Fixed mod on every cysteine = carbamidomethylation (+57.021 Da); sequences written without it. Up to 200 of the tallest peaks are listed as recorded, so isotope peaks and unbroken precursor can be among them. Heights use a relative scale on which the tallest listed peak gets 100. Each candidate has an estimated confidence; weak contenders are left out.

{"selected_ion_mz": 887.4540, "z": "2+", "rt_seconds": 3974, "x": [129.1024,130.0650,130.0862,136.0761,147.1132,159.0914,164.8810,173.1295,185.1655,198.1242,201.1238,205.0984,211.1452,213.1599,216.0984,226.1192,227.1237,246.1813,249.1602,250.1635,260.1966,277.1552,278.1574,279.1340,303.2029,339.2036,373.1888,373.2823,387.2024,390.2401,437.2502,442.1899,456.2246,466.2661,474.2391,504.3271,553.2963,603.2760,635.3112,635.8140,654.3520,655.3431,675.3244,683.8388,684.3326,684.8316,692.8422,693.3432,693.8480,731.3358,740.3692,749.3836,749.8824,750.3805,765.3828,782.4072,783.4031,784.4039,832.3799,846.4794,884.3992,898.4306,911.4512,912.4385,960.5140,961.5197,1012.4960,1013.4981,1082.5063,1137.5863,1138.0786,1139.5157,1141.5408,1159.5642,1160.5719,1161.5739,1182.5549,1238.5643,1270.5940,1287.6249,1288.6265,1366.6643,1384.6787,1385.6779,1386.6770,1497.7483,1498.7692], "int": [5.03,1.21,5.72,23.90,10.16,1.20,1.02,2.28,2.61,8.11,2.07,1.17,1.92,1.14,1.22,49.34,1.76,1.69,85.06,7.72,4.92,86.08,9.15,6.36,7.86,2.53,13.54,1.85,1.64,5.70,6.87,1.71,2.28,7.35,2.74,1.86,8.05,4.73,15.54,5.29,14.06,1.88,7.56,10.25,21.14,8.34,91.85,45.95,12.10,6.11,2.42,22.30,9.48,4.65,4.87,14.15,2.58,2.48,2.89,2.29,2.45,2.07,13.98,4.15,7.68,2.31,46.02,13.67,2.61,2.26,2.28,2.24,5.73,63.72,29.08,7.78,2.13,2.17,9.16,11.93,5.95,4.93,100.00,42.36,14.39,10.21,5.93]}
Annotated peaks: y12 = 1384.68; y12^2 = 692.84; b2 = 277.16; a2 = 249.16; y10 = 1159.56; int PQ = 226.12; y9 = 1012.50; y12^2 iso1 = 693.34; y12 iso1 = 1385.68; y10 iso1 = 1160.57; immonium Y = 136.08; y13^2 = 749.38; y12-NH3^2 = 684.33; y11-H2O^2 = 635.31; y12 iso2 = 1386.68; y7 = 782.41; y6 = 654.35; y8 = 911.45; y9 iso1 = 1013.50; int PQF = 373.19; y12^2 iso2 = 693.85; y11 = 1287.62; y12-H2O^2 = 683.84; y13 = 1497.75; y1 = 147.11; y13^2 iso1 = 749.88; y11-NH3 = 1270.59; b2 iso1 = 278.16; y12-NH3^2 iso1 = 684.83; int PQ-CO = 198.12; y5 = 553.30; y3 = 303.20; y10 iso2 = 1161.57; a2 iso1 = 250.16; y4 = 466.27; int PQFTEQ = 731.34; y11 iso1 = 1288.63; y1-NH3 = 130.09; b3 = 390.24; y11-H2O^2 iso1 = 635.81; y1-H2O = 129.10; y12-H2O = 1366.66; y7-NH3 = 765.38; int PQFTE = 603.28; y13^2 iso2 = 750.38; int PQFT = 474.24; int LPQ = 339.20; y8^2 = 456.22; int LP = 211.15; int PQ iso1 = 227.12; y2 = 246.18
Potential peptides:
  YILPQFTEQTSYGVK | 99%
Formula: C83H124N18O25
Calculated mass: 1772.8985 Da
Precursor error: -2.8 ppm
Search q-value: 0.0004
Stretches of unproven order: Y1-I2

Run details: Digestion was done with trypsin. Run on Q Exactive, fragmented with HCD.